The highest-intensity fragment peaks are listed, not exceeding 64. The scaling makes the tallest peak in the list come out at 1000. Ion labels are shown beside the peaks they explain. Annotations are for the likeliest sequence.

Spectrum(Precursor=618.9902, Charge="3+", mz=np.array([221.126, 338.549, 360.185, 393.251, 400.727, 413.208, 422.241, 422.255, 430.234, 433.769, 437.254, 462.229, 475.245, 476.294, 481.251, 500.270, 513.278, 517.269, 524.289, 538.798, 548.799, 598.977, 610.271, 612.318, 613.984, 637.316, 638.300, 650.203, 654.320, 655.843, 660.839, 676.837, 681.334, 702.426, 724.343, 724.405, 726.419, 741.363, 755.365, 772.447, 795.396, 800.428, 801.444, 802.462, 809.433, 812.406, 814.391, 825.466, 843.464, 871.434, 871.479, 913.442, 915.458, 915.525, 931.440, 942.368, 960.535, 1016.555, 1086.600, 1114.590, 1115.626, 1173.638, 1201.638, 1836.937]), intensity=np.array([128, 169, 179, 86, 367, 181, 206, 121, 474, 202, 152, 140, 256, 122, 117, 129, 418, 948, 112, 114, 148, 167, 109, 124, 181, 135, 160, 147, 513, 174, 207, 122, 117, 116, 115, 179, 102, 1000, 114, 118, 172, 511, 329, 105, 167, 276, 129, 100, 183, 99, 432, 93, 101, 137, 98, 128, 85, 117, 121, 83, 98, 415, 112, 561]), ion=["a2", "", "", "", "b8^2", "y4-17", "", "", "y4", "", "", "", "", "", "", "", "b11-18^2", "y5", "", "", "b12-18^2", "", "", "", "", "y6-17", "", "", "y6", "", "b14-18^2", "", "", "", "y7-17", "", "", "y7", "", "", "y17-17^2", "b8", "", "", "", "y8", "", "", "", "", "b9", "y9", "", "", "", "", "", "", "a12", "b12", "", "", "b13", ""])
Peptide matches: {"FTVRPAGAAATASHSPASR": "90%"}
Elemental formula: C79H127N27O25 | Precursor error: -0.5 ppm | Explained intensity: 48% | Backbone bonds with an ion: 8 of 18 | Organism: Mus musculus | Order not fixed by the main ion series: F1-A8, P16-R19

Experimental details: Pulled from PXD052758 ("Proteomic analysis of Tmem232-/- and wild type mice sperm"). The material is from Mus musculus. Recorded for this sample: material: sperm from caudal epididymis; time: 8 weeks old; multiplexed genotypes: Tmem232 knockout and wild type. Enzyme: trypsin. Data acquired on timsTOF Pro. The peak lists were processed by MaxQuant, which moves fragments of known charge to their 1+ m/z.